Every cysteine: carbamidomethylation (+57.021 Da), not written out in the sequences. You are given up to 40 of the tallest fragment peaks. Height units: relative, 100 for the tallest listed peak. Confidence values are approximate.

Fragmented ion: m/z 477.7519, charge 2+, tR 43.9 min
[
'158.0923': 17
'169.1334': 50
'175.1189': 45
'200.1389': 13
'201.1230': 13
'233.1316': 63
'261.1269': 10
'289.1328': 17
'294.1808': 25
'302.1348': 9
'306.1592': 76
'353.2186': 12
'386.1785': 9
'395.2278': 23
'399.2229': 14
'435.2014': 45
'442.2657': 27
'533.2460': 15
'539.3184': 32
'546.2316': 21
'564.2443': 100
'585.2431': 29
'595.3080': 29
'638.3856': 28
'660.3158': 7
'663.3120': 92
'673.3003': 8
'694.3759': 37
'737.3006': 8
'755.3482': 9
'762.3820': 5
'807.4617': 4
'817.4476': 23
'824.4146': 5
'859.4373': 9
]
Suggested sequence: M[+15.9949]IVAETFK
Match probability: 99%
Formula: C43H71N9O13S
Intensity explained: 21%
Bond coverage: 5 of 7
Precursor neutral mass: 953.489 Da
Residues the ladder does not order: A4-E5, F7-K8
Peak annotations: a2 (233.1316), y6 (694.3759), y5 (595.3080), y2 (294.1808), y3 (395.2278), b2 (261.1269), AET internal (302.1348), y7 (807.4617)

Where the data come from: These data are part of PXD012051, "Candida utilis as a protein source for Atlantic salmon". Species: Salmo salar. The protein sample was treated with trypsin for digestion. Instrument | Q Exactive.